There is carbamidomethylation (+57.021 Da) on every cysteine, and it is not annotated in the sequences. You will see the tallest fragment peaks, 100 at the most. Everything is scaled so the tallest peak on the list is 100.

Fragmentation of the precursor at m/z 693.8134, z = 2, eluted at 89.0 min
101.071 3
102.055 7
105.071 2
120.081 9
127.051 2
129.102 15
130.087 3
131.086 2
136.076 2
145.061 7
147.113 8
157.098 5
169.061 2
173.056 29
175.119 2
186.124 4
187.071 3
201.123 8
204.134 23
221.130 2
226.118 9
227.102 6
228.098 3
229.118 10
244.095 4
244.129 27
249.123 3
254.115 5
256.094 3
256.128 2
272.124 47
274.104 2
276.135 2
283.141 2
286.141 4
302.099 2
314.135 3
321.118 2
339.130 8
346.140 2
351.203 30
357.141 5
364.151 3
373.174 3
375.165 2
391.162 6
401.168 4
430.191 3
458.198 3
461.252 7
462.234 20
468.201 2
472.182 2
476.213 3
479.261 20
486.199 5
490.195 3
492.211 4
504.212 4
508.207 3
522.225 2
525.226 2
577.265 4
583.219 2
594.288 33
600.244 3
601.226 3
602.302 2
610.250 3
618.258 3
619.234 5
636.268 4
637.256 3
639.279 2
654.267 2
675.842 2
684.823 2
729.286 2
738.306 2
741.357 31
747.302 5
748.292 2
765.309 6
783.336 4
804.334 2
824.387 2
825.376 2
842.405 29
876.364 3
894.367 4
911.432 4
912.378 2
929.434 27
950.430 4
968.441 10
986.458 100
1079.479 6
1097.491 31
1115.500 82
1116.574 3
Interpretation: DGVEGSTFDQFGK
Match probability: 99%
Mods: none
Molecular formula: C60H87N15O23
Theoretical neutral mass: 1385.6099 Da
Precursor error: +1.7 ppm
Share of listed intensity explained: 80%
Bond coverage: 11 of 12
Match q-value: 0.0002
Protein match: Altered inheritance rate of mitochondria protein 25 (AIM25, P47140)
Protein's organism: Saccharomyces cerevisiae
Peaks accounted for:
* 147.11 = y1
* 204.13 = y2
* 351.20 = y3
* 479.26 = y4
* 594.29 = y5
* 741.36 = y6
* 842.41 = y7
* 929.43 = y8
* 986.46 = y9
* 1115.50 = y10
* 173.06 = b2
* 272.12 = b3
* 401.17 = b4
* 129.10 = y1-H2O
* 130.09 = y1-NH3
* 186.12 = y2-H2O
* 461.25 = y4-H2O
* 462.23 = y4-NH3
* 577.27 = y5-NH3
* 824.39 = y7-H2O
* 825.38 = y7-NH3
* 911.43 = y8-H2O
* 968.44 = y9-H2O
* 1097.49 = y10-H2O
* 254.12 = b3-H2O
* 145.06 = a2
* 244.13 = a3
* 373.17 = a4
* 157.10 = int GV
* 169.06 = int EG-H2O
* 187.07 = int EG
* 201.12 = int VE-CO
* 221.13 = int TF-CO
* 229.12 = int VE
* 244.10 = int DQ
* 249.12 = int TF
* 256.09 = int EGS-H2O
* 274.10 = int EGS
* 276.14 = int QF
* 286.14 = int GVE
* 346.14 = int TFD-H2O
* 364.15 = int TFD
* 391.16 = int FDQ
* 492.21 = int TFDQ
* 101.07 = immonium Q
* 102.06 = immonium E
* 120.08 = immonium F

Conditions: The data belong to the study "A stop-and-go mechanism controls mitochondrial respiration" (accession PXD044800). Species sampled: Saccharomyces cerevisiae. Mitochondria solubilised in digitonin for blue-native PAGE slices, or in Laemmli buffer for SDS-PAGE sections; in-gel tryptic digestion; nano-LC C18 reversed phase; Orbitrap Exploris 480, positive mode, data-dependent HCD MS/MS, label-free. Sample conditions: material: mitochondria. Proteins were digested with trypsin. MS used: Orbitrap Exploris 480.